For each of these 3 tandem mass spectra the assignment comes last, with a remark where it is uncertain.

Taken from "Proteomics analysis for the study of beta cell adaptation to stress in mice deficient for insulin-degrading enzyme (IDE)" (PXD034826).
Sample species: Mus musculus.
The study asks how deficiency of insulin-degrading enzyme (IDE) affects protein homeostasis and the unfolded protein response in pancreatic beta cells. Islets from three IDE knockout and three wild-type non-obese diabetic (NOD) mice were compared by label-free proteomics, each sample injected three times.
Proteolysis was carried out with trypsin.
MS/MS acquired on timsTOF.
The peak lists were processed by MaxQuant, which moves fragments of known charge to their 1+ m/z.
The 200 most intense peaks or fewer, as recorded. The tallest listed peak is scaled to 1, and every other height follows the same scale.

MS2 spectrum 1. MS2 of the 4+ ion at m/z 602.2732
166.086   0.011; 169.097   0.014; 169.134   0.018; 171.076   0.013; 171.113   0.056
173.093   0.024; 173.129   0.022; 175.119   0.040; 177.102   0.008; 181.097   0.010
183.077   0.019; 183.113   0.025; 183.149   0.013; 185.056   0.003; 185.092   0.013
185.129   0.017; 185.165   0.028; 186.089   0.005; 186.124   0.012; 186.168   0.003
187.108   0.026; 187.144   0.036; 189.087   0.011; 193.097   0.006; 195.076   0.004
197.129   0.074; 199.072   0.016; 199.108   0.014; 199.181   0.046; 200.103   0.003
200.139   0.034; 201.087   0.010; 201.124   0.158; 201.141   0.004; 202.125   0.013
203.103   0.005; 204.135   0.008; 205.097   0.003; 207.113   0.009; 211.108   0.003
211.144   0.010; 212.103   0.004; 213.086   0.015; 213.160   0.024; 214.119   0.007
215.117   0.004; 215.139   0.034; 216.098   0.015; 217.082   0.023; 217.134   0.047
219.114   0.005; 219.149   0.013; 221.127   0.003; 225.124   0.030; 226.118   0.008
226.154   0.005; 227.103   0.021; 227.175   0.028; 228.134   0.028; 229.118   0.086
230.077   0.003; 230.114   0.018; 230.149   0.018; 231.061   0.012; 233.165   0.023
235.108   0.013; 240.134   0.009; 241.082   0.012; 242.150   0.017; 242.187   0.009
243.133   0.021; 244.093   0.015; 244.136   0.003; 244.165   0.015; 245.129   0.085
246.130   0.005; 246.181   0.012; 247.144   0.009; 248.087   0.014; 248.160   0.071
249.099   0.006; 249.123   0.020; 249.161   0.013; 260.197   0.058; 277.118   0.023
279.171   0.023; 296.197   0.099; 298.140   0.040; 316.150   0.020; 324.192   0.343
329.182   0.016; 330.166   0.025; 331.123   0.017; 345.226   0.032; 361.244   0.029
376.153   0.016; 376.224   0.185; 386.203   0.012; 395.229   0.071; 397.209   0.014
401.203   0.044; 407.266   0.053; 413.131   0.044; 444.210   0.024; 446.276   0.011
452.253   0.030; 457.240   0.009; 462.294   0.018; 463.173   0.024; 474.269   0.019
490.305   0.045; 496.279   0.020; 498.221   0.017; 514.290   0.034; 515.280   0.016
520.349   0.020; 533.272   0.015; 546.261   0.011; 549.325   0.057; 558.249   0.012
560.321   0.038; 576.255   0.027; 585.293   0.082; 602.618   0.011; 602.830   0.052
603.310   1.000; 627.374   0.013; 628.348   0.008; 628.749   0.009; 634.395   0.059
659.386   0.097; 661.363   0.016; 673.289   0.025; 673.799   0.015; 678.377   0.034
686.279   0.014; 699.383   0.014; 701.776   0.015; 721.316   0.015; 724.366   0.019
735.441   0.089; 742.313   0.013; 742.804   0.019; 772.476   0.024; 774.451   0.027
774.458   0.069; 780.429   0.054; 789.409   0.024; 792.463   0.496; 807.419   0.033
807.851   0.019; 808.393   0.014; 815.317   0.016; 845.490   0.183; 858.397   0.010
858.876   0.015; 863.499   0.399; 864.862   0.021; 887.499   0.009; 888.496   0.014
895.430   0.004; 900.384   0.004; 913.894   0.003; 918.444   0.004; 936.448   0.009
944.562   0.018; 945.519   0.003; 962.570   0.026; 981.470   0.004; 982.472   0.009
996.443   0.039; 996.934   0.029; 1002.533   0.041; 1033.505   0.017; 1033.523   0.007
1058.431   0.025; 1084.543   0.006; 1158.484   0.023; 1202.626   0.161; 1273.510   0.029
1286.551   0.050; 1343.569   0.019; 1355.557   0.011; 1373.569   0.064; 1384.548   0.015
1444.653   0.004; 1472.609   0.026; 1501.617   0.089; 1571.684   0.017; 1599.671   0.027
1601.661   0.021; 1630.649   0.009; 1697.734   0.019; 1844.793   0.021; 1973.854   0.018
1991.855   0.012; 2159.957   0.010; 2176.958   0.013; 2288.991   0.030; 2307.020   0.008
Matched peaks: 248.160 y2 | 361.244 y3 | 462.294 y4 | 549.325 y5 | 936.448 y8 | 1033.505 y9 | 1273.510 y11 | 701.776 y12^2+ | 1501.617 y13 | 807.851 y14^2+ | 1844.793 y16 | 1991.855 y17 | 996.443 y17^2+ | 2307.020 y20 | 229.118 b2 | 316.150 b3 | 1286.551 b11 | 1373.569 b12 | 1599.671 b14 | 230.149 y2-H2O | 918.444 y8-H2O | 628.749 y11-NH3^2+ | 1384.548 y12-H2O | 742.313 y13-H2O^2+ | 742.804 y13-NH3^2+ | 1697.734 y15-H2O | 913.894 y16-H2O^2+ | 1973.854 y17-H2O | 2159.957 y19-H2O | 2288.991 y20-H2O | 211.108 b2-H2O | 298.140 b3-H2O | 397.209 b4-H2O | 1355.557 b12-H2O | 201.124 a2 | 1571.684 a14 | 202.125 a2 13C | 249.161 y2 13C
Matches:
1. VESVFETLVEDSPEEESTLTK with a calcium ion in place of two protons (+37.947 Da); the site is not settled (confidence 90%)
Protein: Hypoxia up-regulated protein 1 (Hyou1, Q9JKR6) | Residues: 556-576 | Species: Mus musculus

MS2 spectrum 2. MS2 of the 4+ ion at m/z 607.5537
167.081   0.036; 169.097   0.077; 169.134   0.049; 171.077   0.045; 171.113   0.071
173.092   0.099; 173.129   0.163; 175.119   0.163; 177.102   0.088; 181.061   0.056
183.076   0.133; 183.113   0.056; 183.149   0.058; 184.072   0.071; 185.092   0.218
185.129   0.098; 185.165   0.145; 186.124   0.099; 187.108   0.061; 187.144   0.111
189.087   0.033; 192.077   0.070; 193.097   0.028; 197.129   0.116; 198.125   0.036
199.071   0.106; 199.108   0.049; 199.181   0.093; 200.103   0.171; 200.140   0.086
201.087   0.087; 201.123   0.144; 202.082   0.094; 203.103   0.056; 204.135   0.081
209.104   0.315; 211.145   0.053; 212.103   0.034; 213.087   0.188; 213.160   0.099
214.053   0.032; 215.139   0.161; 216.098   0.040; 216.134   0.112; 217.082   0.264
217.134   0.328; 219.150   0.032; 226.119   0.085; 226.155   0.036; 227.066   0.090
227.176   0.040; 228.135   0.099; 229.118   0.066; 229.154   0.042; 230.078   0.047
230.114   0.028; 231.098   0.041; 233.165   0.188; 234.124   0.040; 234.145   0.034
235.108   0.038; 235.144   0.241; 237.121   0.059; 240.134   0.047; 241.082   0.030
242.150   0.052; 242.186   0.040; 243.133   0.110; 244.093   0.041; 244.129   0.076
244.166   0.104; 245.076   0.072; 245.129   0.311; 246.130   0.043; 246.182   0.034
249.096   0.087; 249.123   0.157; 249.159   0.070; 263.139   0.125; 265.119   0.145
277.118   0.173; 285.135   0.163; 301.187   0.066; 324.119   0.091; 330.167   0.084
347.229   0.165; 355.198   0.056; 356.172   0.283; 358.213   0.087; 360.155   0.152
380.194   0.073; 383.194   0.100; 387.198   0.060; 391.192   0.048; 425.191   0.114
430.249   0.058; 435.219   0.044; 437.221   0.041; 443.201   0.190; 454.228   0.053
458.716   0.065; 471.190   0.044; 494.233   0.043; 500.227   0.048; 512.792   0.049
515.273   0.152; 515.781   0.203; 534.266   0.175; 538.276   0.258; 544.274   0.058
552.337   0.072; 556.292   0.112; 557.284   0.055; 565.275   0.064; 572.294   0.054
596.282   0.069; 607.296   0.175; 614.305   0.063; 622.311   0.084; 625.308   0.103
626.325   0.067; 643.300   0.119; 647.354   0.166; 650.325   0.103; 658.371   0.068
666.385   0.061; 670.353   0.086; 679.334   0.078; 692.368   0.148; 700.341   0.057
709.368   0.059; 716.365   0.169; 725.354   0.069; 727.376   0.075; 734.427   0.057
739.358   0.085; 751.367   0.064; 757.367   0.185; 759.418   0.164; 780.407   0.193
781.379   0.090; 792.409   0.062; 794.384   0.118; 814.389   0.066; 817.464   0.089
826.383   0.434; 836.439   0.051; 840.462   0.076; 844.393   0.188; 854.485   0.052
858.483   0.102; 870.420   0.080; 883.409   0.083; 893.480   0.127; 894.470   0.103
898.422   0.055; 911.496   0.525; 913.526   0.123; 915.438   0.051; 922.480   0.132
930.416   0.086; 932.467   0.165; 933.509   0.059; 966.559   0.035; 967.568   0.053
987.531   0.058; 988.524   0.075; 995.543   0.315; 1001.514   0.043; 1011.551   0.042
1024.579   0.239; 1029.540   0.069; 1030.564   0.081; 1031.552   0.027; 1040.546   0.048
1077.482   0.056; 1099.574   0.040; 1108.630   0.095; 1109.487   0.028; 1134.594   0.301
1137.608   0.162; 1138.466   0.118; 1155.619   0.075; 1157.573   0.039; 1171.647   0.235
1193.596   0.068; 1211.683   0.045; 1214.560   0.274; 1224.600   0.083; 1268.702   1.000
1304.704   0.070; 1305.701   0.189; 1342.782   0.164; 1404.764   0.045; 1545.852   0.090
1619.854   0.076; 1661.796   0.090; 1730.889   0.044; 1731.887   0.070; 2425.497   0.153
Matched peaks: 347.229 y3 | 727.376 y6 | 243.133 y6^3+ | 840.462 y7 | 911.496 y8 | 1024.579 y9 | 512.792 y9^2+ | 1171.647 y10 | 1268.702 y11 | 692.368 y12^2+ | 792.409 y14^2+ | 209.104 b2 | 356.172 b3 | 443.201 b4 | 556.292 b5 | 757.367 b7 | 844.393 b8 | 915.438 b9 | 794.384 b15^2+ | 242.186 y2-H2O | 709.368 y6-H2O | 893.480 y8-H2O | 894.470 y8-NH3 | 425.191 b4-H2O | 538.276 b5-H2O | 625.308 b6-H2O | 739.358 b7-H2O | 826.383 b8-H2O | 358.213 PFI internal | 360.155 DPF internal | 494.233 IH[Carbamidomethyl]AD internal
Matches:
1. AHFSISNSAEDPFIAIH[Carbamidomethyl]ADSKL (confidence 40%)

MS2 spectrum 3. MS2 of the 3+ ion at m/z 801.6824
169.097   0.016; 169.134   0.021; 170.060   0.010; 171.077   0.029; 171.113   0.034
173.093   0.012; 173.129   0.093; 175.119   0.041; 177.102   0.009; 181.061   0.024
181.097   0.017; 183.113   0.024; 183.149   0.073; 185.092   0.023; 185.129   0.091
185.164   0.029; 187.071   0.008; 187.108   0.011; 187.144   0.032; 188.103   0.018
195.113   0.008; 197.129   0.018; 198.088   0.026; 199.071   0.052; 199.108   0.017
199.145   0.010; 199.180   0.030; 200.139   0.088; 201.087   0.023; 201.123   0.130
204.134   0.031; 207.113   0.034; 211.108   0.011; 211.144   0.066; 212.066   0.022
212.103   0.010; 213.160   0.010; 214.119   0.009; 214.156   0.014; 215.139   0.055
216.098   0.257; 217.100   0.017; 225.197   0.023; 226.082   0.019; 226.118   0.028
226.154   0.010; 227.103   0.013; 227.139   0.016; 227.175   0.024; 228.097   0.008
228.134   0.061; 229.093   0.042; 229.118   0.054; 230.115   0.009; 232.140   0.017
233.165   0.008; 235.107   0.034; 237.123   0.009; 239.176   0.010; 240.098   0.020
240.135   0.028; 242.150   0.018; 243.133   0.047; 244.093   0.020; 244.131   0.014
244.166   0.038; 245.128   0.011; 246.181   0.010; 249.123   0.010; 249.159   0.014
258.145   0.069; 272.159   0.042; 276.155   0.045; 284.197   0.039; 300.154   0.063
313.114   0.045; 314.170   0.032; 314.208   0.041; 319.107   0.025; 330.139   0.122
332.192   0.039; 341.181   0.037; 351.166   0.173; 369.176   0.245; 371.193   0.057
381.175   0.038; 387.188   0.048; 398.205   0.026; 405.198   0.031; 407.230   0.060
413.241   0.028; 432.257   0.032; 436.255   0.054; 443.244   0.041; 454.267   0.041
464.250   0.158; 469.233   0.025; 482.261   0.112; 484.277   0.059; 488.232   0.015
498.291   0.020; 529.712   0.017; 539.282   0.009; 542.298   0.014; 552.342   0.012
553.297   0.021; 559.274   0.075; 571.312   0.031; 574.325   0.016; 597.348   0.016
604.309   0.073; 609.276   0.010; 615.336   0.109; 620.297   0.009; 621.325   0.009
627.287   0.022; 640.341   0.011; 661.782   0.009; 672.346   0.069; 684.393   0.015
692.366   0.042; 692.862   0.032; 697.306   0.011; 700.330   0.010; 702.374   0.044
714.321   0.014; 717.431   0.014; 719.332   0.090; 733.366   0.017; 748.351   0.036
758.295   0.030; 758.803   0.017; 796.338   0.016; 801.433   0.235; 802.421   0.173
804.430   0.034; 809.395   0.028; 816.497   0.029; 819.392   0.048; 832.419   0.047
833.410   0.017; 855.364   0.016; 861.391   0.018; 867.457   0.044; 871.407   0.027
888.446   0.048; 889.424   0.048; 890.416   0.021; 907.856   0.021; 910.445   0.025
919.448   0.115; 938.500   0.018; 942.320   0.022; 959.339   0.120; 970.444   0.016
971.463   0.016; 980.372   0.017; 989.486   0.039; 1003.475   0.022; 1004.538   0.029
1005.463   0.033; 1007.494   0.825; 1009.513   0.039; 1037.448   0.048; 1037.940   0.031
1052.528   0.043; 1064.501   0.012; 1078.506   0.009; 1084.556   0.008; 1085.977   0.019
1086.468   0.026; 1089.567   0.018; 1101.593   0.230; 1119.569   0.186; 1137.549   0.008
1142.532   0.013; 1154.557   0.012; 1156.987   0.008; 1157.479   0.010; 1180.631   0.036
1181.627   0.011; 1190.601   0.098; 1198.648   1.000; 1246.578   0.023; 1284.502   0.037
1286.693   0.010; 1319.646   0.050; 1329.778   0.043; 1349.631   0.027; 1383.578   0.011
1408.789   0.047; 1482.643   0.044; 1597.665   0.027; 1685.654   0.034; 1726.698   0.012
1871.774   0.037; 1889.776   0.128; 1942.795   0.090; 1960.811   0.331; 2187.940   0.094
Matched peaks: 276.155 y2 | 405.198 y3 | 615.336 y5 | 888.446 y7 | 1003.475 y8 | 1597.665 y14 | 1726.698 y15 | 1889.776 y16 | 1960.811 y17 | 1037.448 y18^2+ | 2187.940 y19 | 216.098 b2 | 330.139 b3 | 959.339 b8 | 258.145 y2-H2O | 387.188 y3-H2O | 1871.774 y16-H2O | 1942.795 y17-H2O | 198.088 b2-H2O | 199.071 b2-NH3 | 313.114 b3-NH3 | 942.320 b8-NH3 | 188.103 a2 | 214.119 VGG internal | 226.082 GGE-H2O internal | 244.093 GGE internal | 469.233 PIEE internal | 217.100 b2 13C
Matches:
1. TNNIAYEDVVGGEDWSPIEEK, carrying a calcium ion in place of two protons (+37.947 Da) at an undetermined site (confidence 90%)
Protein: Secretogranin-2 (Scg2, Q03517) | Residues: 238-258 | Species: Mus musculus